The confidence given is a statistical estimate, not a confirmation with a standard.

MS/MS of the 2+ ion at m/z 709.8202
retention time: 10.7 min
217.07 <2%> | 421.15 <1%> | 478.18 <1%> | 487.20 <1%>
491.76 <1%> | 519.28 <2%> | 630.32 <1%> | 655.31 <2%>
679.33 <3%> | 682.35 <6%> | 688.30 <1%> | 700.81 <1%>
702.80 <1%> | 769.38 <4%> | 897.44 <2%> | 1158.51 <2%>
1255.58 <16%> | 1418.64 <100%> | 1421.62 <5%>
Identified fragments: y5+ (519.28) | y6+ +Y (682.35) | y7+ +S (769.38) | y8+ +Q (897.44) | y10+ +C[+57.0215]T (1158.51) | y11+ +P (1255.58) | b3+ +YPC[+57.0215] (421.15) | precursor-H2O++ (700.81) | int PC[+57.0215]TQ (487.20)
Candidates, best first: {"YPC[+57.0215]TQSYSSAVR": "99%"}
Error: -2.7 ppm | Measured neutral mass: 1417.626 Da

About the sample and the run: The sample under study is from Akkermansia muciniphila ATCC BAA-835. Sample details: strain: ATCC BAA-835; treatment: monoculture; medium: BHI base medium; material: cell pellet; time: 24 h. Digest: trypsin. Spectra from timsTOF Pro.